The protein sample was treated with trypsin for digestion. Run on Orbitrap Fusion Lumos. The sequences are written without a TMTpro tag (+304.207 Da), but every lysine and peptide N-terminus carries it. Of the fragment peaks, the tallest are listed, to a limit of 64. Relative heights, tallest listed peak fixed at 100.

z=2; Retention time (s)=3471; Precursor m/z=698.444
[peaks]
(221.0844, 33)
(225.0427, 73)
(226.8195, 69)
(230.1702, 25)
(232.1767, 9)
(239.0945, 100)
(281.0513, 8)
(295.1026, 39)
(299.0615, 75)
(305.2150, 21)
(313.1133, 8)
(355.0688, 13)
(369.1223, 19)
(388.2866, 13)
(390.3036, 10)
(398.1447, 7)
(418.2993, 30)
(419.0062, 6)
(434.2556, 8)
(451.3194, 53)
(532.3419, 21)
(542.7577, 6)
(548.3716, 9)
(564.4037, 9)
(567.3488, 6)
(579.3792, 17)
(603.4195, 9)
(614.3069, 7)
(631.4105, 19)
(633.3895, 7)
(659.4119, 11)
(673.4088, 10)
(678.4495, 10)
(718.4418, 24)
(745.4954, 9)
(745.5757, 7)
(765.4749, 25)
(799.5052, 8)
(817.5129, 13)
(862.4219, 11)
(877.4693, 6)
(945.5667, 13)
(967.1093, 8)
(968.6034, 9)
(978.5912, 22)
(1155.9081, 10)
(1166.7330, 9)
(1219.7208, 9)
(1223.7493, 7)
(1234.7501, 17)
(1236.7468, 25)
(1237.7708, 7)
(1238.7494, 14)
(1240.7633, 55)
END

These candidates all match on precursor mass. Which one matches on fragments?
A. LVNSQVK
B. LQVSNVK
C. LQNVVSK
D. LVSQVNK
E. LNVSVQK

E

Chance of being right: 99%
Assignments:
mz,ion
305.2150,intact tag
390.3036,a1
418.2993,b1
451.3194,y1
532.3419,b2
579.3792,y2
603.4195,a3
631.4105,b3
678.4495,y3
718.4418,b4
765.4749,y4
799.5052,b5-H2O
817.5129,b5
945.5667,b6
978.5912,y6